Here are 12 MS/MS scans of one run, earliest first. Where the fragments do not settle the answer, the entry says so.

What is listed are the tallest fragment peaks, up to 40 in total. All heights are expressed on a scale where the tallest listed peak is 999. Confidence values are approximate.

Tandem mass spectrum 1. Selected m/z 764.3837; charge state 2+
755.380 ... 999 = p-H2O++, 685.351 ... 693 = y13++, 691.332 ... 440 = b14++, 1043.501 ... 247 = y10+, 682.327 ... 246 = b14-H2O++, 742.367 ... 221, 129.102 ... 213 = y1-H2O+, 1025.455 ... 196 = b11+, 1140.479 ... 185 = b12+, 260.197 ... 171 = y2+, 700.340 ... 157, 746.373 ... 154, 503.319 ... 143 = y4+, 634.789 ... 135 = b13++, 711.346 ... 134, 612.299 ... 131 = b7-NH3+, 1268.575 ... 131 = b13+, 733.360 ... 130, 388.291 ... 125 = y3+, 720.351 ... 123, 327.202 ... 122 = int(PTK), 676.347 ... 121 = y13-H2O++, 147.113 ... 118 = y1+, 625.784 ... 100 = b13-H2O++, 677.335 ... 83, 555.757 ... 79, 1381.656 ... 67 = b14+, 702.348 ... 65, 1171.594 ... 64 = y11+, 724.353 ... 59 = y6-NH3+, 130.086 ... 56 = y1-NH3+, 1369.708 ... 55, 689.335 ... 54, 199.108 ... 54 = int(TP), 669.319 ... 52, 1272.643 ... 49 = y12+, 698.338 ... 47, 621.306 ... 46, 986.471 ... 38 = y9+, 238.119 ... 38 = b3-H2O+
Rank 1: GTPTKGSASTDDKLK, carrying a sodium ion in place of a proton (+21.982 Da) at an undetermined site
Certainty: probable

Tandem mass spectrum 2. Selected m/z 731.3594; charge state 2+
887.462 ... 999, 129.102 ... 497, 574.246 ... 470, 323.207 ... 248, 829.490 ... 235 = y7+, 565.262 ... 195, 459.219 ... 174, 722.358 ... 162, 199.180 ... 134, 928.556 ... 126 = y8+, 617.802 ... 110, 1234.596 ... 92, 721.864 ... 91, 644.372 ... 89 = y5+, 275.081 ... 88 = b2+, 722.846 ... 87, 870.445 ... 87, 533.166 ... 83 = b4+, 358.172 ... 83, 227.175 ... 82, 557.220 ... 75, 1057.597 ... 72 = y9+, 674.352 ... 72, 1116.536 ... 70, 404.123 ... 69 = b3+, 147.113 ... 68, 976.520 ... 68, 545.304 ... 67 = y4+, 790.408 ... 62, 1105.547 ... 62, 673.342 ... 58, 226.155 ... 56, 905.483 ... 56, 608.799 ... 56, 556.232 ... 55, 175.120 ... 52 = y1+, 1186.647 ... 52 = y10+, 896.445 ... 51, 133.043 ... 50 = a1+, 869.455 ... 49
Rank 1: C[+57.0215]NEEVGKVEQLR as its M+1 isotope
Certainty: probable
Molecular formula: C59H101N19O22S | Share of listed intensity explained: 18% | Backbone bonds with an ion: 7 of 11 | Order not fixed by the main ion series: C1-N2, G6-K7, E9-L11

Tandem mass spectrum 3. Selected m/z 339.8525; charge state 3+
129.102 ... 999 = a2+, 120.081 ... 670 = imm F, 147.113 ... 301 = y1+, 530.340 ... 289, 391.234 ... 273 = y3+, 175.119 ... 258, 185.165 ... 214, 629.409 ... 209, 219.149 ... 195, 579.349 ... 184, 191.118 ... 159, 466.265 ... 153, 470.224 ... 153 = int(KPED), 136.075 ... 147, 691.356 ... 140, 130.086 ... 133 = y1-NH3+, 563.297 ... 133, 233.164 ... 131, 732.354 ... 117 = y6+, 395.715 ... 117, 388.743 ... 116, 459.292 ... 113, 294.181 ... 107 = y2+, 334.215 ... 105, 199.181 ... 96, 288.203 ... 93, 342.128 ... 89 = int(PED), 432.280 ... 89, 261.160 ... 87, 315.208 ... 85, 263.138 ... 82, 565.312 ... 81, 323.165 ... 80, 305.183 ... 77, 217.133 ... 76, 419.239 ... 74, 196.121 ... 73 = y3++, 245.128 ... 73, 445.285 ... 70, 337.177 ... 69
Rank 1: GVKPEDPFK as its M+1 isotope
Certainty: secure
Molecular formula: C47H73N11O14 | Share of listed intensity explained: 43% | Backbone bonds with an ion: 4 of 8 | Order not fixed by the main ion series: G1-K3, P4-D6

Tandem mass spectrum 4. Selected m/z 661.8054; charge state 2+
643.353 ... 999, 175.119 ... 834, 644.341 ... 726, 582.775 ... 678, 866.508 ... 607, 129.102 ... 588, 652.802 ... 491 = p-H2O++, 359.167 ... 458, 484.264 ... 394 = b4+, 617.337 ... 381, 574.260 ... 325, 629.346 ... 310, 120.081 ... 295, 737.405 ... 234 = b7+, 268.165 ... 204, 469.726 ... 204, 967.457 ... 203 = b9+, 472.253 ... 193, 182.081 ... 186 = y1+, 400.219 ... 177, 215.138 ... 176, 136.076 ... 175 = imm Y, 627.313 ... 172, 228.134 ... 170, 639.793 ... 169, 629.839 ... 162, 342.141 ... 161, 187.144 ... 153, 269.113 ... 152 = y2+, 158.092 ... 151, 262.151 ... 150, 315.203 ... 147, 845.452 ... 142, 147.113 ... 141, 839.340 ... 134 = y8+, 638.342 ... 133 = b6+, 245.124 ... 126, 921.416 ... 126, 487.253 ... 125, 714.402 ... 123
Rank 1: NRVNPGVDDSSY
Certainty: secure
Molecular formula: C54H83N17O22 | Share of listed intensity explained: 18% | Backbone bonds with an ion: 6 of 11 | Order not fixed by the main ion series: N1-N4, P5-G6

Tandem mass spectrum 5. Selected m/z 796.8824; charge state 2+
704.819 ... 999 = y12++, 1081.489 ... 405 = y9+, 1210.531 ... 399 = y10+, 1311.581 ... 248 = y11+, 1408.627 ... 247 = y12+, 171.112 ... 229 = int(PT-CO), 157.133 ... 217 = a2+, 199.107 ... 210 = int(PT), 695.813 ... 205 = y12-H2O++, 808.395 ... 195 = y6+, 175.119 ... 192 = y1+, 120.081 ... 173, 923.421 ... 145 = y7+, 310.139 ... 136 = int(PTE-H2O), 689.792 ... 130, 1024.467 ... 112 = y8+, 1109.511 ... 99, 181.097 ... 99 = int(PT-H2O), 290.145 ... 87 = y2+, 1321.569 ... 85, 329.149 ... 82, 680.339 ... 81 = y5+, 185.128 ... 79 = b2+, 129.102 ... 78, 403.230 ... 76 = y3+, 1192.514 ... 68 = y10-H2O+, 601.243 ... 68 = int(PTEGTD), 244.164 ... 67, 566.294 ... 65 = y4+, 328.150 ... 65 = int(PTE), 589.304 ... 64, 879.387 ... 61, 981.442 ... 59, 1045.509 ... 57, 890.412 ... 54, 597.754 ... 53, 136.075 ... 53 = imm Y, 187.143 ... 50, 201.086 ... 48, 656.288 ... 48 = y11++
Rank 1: AIPTEGTDQNYIDR
Certainty: secure
Molecular formula: C67H105N19O26 | Share of listed intensity explained: 80% | Backbone bonds with an ion: 12 of 13 | Order not fixed by the main ion series: A1-I2

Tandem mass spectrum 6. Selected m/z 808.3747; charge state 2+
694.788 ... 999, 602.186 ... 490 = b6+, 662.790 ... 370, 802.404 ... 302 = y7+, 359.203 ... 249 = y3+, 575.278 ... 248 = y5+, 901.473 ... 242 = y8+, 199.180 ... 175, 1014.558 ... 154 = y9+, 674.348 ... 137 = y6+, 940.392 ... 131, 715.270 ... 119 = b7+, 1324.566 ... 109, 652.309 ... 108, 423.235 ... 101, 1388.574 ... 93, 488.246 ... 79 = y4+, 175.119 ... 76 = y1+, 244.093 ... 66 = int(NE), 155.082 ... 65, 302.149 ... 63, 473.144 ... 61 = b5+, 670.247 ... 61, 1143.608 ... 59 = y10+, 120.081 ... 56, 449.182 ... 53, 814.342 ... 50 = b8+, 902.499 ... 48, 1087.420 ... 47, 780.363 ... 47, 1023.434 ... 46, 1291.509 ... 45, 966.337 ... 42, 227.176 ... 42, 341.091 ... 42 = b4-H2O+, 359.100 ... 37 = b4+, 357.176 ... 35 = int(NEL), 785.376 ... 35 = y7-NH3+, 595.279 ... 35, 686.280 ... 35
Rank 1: C[+39.9949]GSANELVQVSEPSR
Certainty: favoured

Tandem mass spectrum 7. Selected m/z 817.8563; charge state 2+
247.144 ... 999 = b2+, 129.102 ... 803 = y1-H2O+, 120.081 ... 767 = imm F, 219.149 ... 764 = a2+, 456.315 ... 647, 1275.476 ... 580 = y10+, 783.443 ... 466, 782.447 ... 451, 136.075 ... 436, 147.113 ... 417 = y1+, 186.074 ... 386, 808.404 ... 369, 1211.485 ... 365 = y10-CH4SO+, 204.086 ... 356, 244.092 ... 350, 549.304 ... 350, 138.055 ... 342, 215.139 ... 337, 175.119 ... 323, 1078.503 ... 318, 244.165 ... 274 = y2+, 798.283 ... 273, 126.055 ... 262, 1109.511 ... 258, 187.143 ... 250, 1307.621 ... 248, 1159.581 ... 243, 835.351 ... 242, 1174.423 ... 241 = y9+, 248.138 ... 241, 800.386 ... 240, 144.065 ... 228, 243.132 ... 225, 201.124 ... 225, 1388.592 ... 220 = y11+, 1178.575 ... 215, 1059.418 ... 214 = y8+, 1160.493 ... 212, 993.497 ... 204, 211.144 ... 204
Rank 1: VFITDNFEDM[+31.9898]M[+15.9949]PK
Certainty: probable
Molecular formula: C71H107N15O25S2 | Share of listed intensity explained: 39% | Backbone bonds with an ion: 6 of 12 | Order not fixed by the main ion series: V1-F2, N6-M11

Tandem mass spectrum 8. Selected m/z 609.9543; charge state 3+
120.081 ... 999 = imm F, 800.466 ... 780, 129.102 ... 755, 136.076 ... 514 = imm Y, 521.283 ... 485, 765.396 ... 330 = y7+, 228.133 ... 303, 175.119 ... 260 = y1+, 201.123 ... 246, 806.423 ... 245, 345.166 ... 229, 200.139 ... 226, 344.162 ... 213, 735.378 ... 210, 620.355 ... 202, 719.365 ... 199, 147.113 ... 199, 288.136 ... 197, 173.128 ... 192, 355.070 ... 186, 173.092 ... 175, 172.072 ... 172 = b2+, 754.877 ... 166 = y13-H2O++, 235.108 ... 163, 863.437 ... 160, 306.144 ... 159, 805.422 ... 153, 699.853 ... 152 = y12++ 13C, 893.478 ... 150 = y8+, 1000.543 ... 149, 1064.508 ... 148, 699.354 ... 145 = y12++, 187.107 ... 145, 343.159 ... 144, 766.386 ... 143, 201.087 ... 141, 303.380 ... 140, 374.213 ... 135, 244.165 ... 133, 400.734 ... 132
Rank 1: GNEEDFELKGYDLAAR as its M+1 isotope
Certainty: outside chance
Lower-ranked matches: GNEEDFELKGYDIAAR as its M+1 isotope (outside chance)
Leucine and isoleucine cannot be told apart here.

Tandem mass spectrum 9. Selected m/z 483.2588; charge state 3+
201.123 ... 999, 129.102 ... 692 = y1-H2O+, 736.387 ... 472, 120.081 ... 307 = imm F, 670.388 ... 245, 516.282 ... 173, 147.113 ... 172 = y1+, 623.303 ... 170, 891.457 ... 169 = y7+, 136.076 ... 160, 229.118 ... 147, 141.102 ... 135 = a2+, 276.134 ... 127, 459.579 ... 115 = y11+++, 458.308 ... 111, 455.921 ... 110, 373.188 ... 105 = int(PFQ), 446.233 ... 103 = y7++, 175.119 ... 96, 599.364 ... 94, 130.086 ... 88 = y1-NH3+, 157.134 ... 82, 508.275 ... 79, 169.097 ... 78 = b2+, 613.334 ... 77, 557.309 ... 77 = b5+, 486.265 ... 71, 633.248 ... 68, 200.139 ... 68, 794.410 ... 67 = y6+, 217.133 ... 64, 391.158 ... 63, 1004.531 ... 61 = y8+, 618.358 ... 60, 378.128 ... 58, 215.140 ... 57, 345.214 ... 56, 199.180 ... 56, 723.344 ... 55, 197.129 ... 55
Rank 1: APFQLPAEEW[+3.9949]KK
Certainty: outside chance

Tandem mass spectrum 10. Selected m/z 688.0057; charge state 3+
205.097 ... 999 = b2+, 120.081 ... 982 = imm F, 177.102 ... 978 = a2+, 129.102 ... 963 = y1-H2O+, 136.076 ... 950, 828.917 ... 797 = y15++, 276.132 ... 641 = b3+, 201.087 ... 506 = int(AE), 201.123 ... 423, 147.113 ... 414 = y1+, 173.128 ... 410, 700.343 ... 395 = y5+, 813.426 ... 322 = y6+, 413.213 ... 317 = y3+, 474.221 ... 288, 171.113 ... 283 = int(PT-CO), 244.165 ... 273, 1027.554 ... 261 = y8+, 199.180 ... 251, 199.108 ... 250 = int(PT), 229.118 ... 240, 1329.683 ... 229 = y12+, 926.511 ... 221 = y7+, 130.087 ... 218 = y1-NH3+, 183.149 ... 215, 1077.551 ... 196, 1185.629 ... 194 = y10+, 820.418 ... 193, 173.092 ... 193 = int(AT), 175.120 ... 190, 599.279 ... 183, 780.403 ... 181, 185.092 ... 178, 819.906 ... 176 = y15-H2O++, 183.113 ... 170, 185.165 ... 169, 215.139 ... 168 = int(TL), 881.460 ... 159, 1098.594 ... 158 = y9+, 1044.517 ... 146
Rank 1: GFAEPTEGSSATLLTWHEK as its M+1 isotope
Certainty: secure
Molecular formula: C92H137N23O31 | Share of listed intensity explained: 67% | Backbone bonds with an ion: 12 of 18 | Order not fixed by the main ion series: G1-F2, P5-E7, G8-S9, T15-W16, H17-E18

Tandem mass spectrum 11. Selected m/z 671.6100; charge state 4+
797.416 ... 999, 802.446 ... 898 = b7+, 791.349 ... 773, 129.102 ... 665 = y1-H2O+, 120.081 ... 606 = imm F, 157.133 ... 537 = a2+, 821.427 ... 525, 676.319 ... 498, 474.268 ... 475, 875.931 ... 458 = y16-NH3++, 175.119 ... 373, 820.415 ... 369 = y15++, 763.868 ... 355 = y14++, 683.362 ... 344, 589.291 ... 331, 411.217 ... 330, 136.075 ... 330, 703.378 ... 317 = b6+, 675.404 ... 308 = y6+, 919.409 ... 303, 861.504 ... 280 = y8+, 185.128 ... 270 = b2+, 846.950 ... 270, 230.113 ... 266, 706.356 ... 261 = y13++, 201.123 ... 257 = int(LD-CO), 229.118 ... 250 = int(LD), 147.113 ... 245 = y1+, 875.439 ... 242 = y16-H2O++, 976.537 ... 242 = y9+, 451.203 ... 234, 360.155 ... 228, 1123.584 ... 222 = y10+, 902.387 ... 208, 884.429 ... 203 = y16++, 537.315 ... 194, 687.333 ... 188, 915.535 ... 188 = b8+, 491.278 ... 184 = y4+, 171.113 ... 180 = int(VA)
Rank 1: AIFKENVIQLDSSNFDSVALDKTK as its M+1 isotope
Certainty: secure
Molecular formula: C119H192N30O40 | Share of listed intensity explained: 52% | Backbone bonds with an ion: 13 of 23 | Order not fixed by the main ion series: A1-I2, F3-N6, S12-N14, S17-V18, A19-L20, D21-T23

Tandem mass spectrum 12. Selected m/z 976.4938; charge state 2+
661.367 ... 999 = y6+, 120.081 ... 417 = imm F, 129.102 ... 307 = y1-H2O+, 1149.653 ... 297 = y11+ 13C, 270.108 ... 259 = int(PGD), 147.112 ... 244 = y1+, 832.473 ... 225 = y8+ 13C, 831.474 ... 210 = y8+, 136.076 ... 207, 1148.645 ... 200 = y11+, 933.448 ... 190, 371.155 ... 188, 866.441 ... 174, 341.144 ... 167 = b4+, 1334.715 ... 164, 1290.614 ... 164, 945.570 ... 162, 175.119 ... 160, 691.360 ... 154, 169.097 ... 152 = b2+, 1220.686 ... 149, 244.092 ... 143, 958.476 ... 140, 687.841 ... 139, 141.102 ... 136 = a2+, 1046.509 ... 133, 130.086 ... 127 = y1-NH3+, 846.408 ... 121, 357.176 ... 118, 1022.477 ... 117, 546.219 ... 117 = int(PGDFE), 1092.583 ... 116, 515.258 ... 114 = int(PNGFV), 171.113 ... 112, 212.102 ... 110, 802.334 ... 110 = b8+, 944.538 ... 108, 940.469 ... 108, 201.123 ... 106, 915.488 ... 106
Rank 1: APGDFENAGFLGIPNGFVK as its M+2 isotope
Certainty: favoured
Lower-ranked matches: APGDFEN[+0.9840]AGFLGIPNGFVK as its M+1 isotope (outside chance)
Deamidation and a 13C precursor both add about 1 Da.

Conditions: Proteolysis was carried out with trypsin. The experiment used HCD for fragmentation.